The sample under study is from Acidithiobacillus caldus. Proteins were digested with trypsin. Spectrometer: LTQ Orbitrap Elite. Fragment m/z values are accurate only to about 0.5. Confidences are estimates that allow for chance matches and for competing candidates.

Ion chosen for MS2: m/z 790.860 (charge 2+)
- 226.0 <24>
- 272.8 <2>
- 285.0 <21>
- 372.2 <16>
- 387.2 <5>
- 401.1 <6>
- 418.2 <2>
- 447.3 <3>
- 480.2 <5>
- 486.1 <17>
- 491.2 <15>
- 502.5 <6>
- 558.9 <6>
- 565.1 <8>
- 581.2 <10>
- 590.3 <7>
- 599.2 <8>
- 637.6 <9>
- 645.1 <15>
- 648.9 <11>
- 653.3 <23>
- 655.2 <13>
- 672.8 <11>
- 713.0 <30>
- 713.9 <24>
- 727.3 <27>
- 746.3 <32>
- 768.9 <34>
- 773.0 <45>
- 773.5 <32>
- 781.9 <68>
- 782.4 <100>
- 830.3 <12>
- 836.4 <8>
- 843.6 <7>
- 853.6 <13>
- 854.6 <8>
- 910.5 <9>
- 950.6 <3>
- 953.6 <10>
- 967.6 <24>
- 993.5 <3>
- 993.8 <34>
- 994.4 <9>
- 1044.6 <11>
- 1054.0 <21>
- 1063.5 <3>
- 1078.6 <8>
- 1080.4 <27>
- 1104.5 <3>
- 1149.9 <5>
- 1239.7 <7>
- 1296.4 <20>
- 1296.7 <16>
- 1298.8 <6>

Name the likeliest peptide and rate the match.
HFGGSQGGHGASPQEK 0.99

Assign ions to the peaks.
285.0 (b2), 387.2 (y3-NH3), 418.2 (y8-H2O^2), 486.1 (b5), 648.9 (y14^2), 653.3 (b7-H2O), 781.9 (p-H2O^2), 836.4 (y8-NH3), 853.6 (y8), 854.6 (y8 13C), 910.5 (y9), 950.6 (y10-NH3), 967.6 (y10), 993.5 (b11), 1063.5 (b12-NH3), 1078.6 (y11-NH3), 1080.4 (b12), 1239.7 (y13), 1296.4 (y14)